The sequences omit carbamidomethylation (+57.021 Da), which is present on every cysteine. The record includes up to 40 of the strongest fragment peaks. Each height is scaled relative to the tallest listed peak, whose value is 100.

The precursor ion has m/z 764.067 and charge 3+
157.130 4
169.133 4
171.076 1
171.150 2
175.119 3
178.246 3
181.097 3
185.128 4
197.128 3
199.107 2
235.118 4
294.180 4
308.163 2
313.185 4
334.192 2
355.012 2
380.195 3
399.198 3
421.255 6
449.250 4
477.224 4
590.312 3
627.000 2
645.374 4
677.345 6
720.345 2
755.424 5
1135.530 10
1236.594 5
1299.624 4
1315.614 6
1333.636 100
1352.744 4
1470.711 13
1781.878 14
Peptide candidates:
  LAQPVPTLHPTSEELSIGNMR (confidence 0.99)
Elemental formula: C99H164N28O32S
Theoretical neutral mass: 2289.1787 Da
Observed mass: 2289.179 Da
Stretches of unproven order: L1-A2, P4-V5, P6-L8, S12-L15, G18-M20
Fragment ions:
1333.64 y_12
1781.88 y_16
1470.71 y_13
1135.53 y_10
677.35 y_6
1315.61 y_12-H2O
1236.59 y_11
169.13 int. PV-CO
477.22 y_4
294.18 int. PVP
449.25 int. PTLH
645.37 int. PVPTLH
185.13 b_2
313.19 b_3
235.12 int. HP
175.12 y_1
197.13 int. PV
181.10 int. PT-H2O
590.31 y_5
199.11 int. PT

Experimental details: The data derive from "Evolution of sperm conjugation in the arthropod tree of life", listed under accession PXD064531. Peptides were generated by digestion with trypsin. The measurements were made on Orbitrap Fusion Lumos.